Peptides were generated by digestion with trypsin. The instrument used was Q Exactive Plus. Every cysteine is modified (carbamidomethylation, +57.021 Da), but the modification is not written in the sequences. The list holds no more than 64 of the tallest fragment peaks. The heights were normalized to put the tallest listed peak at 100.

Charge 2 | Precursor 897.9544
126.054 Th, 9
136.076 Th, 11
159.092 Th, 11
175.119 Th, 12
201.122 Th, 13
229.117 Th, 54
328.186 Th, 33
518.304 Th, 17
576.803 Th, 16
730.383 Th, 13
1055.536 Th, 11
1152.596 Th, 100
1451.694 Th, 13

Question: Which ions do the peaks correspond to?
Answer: y1 +R = 175.119, y4 +NTK = 518.304, y6 +PD = 730.383, y10 = 1152.596, y10 2+ = 576.803, b2 +DI = 229.117, b3 +V = 328.186, a2 = 201.122, W immonium = 159.092

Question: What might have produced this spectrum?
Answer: {"DIVWEPPVEPDNTKR": 0.99}